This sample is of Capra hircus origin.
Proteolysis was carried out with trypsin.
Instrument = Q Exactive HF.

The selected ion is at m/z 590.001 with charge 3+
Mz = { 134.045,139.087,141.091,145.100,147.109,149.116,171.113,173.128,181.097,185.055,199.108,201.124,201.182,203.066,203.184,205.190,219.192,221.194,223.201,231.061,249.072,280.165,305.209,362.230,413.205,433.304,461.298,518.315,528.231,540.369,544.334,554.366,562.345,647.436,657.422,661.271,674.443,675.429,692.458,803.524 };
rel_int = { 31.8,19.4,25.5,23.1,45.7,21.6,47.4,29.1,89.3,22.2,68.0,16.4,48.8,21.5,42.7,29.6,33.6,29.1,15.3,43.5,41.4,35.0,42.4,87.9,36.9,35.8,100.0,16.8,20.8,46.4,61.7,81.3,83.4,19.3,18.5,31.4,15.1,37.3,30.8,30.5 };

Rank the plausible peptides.
[+304.2054]-GVTIK[+304.2054]PTVDDD (confidence 0.99)

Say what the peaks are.
- 134.05: y1
- 249.07: y2
- 661.27: y6
- 362.23: b1
- 461.30: b2
- 562.35: b3
- 675.43: b4
- 554.37: b5(2+)
- 231.06: y2-H2O
- 544.33: b3-H2O
- 657.42: b4-H2O
- 433.30: a2
- 647.44: a4
- 171.11: int. PT-CO
- 181.10: int. PT-H2O
- 199.11: int. PT
- 305.21: cleaved tag

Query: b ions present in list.
b1, b2, b3, b4 and b5.

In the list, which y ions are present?
y1, y2 and y6.

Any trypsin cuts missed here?
It has none.

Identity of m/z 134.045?
That's y1 at m/z 134.045, in other words the last residue (D), charge 1+.